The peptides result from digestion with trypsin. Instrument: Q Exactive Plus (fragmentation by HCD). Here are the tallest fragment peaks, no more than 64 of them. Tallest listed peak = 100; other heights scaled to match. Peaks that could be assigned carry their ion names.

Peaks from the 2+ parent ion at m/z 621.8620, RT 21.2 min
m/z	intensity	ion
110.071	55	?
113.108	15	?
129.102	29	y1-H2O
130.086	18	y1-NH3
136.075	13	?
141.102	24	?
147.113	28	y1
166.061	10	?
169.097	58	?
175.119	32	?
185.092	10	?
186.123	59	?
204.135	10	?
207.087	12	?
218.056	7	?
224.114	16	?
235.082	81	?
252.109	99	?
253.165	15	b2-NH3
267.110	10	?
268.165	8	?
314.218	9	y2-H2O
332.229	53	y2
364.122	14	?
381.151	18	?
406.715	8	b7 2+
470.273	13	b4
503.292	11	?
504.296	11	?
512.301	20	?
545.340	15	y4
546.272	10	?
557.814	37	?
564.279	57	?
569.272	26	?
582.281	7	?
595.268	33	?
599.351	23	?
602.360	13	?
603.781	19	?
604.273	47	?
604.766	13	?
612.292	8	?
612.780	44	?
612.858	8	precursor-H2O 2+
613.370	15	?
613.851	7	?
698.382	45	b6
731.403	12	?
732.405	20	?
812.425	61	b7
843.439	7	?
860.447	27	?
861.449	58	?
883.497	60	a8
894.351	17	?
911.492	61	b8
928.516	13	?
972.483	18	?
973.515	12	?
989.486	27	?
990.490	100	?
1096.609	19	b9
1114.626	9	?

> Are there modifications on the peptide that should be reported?
Yes, the peptide bears carbamidomethylation on K9.

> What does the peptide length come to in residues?
10 residues in total.

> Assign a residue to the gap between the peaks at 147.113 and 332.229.
Gap of 185.116 observed, consistent with residue mass 185.116 for lysine (K) with carbamidomethylation.

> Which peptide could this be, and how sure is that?
- LRAEIDNVK(cam)K (prob. 0.90)

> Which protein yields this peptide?
Keratin, type II cytoskeletal 5 (KRT5, P13647), residues 396 to 405.

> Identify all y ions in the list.
y1, y2 and y4.

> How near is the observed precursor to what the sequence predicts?
The theoretical value, m/z 621.8619, yields a relative error of +0.2 ppm.

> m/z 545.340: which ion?
You are looking at y4 at m/z 545.340, which corresponds to the last 4 residues (NVKK), charge 1+.